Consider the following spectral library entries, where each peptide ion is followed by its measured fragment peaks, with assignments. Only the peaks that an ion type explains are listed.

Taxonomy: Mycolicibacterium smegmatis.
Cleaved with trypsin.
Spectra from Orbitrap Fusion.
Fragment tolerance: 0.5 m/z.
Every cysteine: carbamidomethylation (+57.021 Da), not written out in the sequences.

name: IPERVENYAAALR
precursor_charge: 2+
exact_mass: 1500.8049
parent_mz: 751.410
peak_mz: [157.18,175.10,271.12,340.15,342.14,430.13,479.29,582.10,778.44,907.42,1214.64,1215.70,1274.59,1275.61]
abundance: [0.21,1.00,0.16,0.14,0.17,0.30,0.14,0.80,0.16,0.14,0.13,0.12,0.17,0.14]
ion: ["y1-H2O","y1","y2-NH3","b3","y3-NH3","y4","b4-NH3","y10++","y7","y8","b11","b11 iso1","y11-NH3","y11-NH3 iso1"]
Conf.: confident, 99%

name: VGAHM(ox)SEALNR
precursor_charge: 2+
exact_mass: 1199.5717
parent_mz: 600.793
peak_mz: [129.09,157.06,175.10,228.12,337.21,365.20,455.36,473.21,487.20,512.24,591.80,689.37,690.48,771.37,836.36]
abundance: [0.63,0.14,0.33,0.10,0.22,0.27,1.00,0.34,0.29,0.27,0.19,0.58,0.06,0.08,0.20]
ion: ["a2","b2","y1","b3","a4","b4","y4-H2O","y4","y8++","b5","precursor-H2O++","y6","y6 iso1","a8","y7"]
Conf.: confident, 99%

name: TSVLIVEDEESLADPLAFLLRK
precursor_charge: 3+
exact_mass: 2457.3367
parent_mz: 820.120
peak_mz: [171.13,189.12,270.13,288.21,303.40,383.29,401.20,416.34,479.31,496.30,514.42,529.39,676.51,747.48,829.56,914.70,923.63,957.69,958.64,972.97,1072.70,1073.78,1086.10,1143.72,1144.85,1343.84,1344.91]
abundance: [0.18,0.19,0.63,0.46,0.10,0.19,0.37,0.14,0.12,0.14,0.14,0.23,0.19,0.16,0.32,0.10,0.11,1.00,0.38,0.13,0.22,0.14,0.09,0.30,0.17,0.19,0.12]
ion: ["b2-H2O","b2","b3-H2O","b3","y2","b4-H2O","b4","y3","y8++","b5-H2O","b5","y4","y5","y6","a8","y16-H2O++","y16++","y8","y8 iso1","y17++","y9","y9 iso1","y19++","y10","y10 iso1","y12","y12 iso1"]
Conf.: confident, 99%

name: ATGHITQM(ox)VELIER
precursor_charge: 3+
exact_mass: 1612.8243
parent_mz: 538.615
peak_mz: [145.15,175.08,184.06,209.21,287.16,304.21,355.20,417.17,480.31,530.44,531.47,659.42,660.45,709.47,758.56,759.51]
abundance: [0.12,0.63,0.13,0.12,0.27,0.37,0.33,0.34,0.33,0.83,0.30,1.00,0.45,0.42,0.66,0.17]
ion: ["a2","y1","b4++","y3++","y2-NH3","y2","b7++","y3","b5","y4","y4 iso1","y5","y5 iso1","b7","y6","y6 iso1"]
Conf.: confident, 99%

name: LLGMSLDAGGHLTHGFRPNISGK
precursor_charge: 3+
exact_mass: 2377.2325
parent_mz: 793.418
peak_mz: [199.18,227.13,284.21,484.31,615.41,732.75,756.04,760.77,789.60,824.89,882.71,975.56,982.78,1076.84,1112.63,1113.63,1213.62,1214.72]
abundance: [0.69,0.43,0.37,0.09,0.15,0.18,0.08,0.15,0.26,0.25,0.41,0.28,0.56,1.00,0.17,0.11,0.18,0.10]
ion: ["a2","b2","b3","b5-H2O","b6 or y6","y13++","y22+++","y14++","y15++","y16++","b17++ or y17++","y9","y19++","y21++","y10","y10 iso1","y11","y11 iso1"]
Conf.: confident, 99%